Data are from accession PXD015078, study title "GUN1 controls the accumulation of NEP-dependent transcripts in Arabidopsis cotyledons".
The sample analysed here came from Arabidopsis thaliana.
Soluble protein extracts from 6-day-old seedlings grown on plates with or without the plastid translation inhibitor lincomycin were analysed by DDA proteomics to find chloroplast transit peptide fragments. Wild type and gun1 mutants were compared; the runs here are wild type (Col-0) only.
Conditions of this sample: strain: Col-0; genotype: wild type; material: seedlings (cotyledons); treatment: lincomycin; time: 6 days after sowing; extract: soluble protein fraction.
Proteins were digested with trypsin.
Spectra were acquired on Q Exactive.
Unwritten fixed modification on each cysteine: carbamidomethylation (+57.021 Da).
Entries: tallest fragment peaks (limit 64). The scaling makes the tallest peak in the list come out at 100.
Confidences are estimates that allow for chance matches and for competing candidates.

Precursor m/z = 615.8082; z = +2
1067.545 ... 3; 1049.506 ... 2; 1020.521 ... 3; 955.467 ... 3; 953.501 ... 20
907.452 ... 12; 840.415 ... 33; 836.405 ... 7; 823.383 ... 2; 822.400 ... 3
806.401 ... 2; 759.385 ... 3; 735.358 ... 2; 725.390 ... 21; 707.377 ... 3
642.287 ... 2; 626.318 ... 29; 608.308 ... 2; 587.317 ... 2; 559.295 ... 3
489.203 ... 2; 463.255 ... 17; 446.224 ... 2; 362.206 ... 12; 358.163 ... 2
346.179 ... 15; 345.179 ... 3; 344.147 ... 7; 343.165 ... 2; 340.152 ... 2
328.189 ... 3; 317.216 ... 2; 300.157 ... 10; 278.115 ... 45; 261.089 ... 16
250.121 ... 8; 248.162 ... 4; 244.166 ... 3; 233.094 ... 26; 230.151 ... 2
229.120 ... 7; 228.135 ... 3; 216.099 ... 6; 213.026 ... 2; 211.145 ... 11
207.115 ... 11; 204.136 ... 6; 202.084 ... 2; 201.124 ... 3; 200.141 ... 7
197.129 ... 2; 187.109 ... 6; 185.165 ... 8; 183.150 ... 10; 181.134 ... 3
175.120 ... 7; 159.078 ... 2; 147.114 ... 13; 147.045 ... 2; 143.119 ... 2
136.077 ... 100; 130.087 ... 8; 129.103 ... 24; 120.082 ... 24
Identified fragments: {"y1-H2O": 129.103, "y1-NH3": 130.087, "Imm-Y": 136.077, "y1": 147.114, "int NI-CO": 200.141, "int ID-CO": 201.124, "int TN": 216.099, "int NI": 228.135, "int ID": 229.120, "y2-H2O": 230.151, "y2": 248.162, "a2": 250.121, "b2-NH3": 261.089, "b2": 278.115, "int IDV": 328.189, "int NID": 343.165, "y3-NH3": 345.179, "y3": 362.206, "y4-NH3": 446.224, "y4": 463.255, "b4-NH3": 489.203, "y5-H2O": 608.308, "y5": 626.318, "y6-H2O": 707.377, "y6": 725.390, "y7-H2O": 822.400, "y7-NH3": 823.383, "y7": 840.415, "y8": 953.501, "y9": 1067.545}
What it could be:
1) YNIDVYTNTK (confident, 99%)
Mods: none
Molecular formula: C55H83N13O19
Calculated monoisotopic mass: 1229.5928 Da
Share of listed intensity explained: 66%
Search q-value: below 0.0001